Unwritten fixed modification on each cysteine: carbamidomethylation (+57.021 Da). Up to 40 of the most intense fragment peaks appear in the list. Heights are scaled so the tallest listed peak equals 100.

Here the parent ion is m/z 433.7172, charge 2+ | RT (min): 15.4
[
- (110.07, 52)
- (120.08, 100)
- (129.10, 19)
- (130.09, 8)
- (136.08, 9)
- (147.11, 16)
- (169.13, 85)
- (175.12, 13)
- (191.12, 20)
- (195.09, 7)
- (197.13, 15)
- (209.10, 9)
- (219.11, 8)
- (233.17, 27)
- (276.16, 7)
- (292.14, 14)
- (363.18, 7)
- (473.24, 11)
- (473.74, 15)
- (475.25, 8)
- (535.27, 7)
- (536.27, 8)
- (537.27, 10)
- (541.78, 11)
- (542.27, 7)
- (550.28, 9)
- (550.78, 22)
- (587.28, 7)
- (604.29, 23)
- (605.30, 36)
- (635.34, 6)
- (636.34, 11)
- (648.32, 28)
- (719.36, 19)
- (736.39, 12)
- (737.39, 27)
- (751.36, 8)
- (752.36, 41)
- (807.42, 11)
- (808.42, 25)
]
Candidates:
1. FAEEDKK (30%)
2. FASGDLEK (30%)
3. something else (40%)
The fragments do not clearly separate these candidates.
Ion assignments for the leading candidate: 147.11 is y1+; 648.32 is y5+; 719.36 is y6+; 219.11 is b2+; 129.10 is y1-H2O+; 130.09 is y1-NH3+; 191.12 is a2+; 120.08 is imm F

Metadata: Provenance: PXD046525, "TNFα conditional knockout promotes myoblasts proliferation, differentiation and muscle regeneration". Sampled organism(s): Mus musculus. Conditions of this sample: material: primary myoblasts; genotype: floxed control (Tnf flox); time: 2 days differentiation; extract: cytoplasmic protein fraction. The proteins underwent trypsin digestion. Spectra were acquired by HCD fragmentation; the instrument was Orbitrap Exploris 480.